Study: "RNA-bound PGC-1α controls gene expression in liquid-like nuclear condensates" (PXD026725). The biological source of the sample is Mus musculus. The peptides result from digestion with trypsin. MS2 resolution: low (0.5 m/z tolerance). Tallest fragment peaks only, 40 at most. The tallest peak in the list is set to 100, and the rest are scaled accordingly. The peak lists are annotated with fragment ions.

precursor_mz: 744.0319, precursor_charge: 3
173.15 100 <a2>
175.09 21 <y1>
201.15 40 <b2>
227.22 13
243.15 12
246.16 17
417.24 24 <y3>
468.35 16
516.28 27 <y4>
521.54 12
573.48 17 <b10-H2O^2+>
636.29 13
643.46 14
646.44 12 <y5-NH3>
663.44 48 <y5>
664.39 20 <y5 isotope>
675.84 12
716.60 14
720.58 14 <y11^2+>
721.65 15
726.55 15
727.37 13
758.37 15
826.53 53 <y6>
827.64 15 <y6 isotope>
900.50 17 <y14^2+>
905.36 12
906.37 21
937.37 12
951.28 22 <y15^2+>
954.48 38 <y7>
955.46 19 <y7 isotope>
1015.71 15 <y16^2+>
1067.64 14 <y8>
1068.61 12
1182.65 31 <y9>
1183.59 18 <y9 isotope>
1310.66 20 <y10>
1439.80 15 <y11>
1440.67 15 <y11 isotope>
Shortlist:
1. SLETC(cam)SIEKDIQYFVNQR	very high
PTMs: carbamidomethylation on C5
Formula: C96H152N26O33S
Theoretical neutral mass: 2229.0736 Da
Error: +0.1 ppm
Share of listed intensity explained: 72%
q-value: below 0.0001
Source protein: Proline-serine-threonine phosphatase-interacting protein 2 (Pstpip2, Q99M15)
Residues: 255-272
Taxon: Mus musculus
Precursor neutral mass: 2229.074 Da
Residues whose order the peaks leave open: S1-L2, C5-I7, N16-Q17